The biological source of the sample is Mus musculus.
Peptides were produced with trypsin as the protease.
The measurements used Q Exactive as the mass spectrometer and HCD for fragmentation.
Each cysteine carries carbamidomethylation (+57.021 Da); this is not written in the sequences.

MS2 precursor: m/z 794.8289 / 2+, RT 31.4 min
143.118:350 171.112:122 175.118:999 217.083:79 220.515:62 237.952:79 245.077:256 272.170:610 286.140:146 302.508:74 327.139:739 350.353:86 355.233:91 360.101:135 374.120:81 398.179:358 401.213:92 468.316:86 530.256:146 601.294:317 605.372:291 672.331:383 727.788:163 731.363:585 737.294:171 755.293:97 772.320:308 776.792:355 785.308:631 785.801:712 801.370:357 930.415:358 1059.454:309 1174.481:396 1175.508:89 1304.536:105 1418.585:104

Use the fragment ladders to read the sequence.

The neutral mass is 1587.643 Da for the 2+ precursor at m/z 794.8289.

Reading from the C-terminal end, the y series starts at water plus a proton (19.018):
y1 175.118: +156.100 = R
y2 272.170: +97.052 = P
y3 401.213: +129.043 = E
y4 530.256: +129.043 = E
y5 601.294: +71.038 = A
y6 672.331: +71.037 = A
y7 801.370: +129.039 = E
y8 930.415: +129.045 = E
y9 1059.454: +129.039 = E
y10 1174.481: +115.027 = D
Delta mass, final y ion to intact peptide (MH+): 414.17 = a stretch that the mass alone does not identify

b-ion series, N-terminus onward, starting at 1.007 (a proton):
b2 171.112: +170.105 = a gap that fits A + V, or G + L/I (order open)
b3 286.140: +115.028 = D

Given the precursor mass, the b ion at 286.140 and the y ion at 1174.481 break bonds that are 129.04 apart: E

These steps get as far as [gap 170.105]DEDEEEAAEEPR, leaving the gaps open.

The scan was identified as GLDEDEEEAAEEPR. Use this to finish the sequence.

The gap of 170.105 is GL, calculated 170.106.
Total: 1587.654 Da calculated, 1587.643 Da from the precursor.

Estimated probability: 0.99
Fragment ions: 143.118: a2; 171.112: b2; 175.118: y1; 217.083: internal DE-CO; 245.077: internal DE; 272.170: y2; 286.140: b3; 360.101: internal DED; 374.120: internal EDE; 401.213: y3; 530.256: y4; 601.294: y5; 672.331: y6; 801.370: y7; 930.415: y8; 1059.454: y9; 1174.481: y10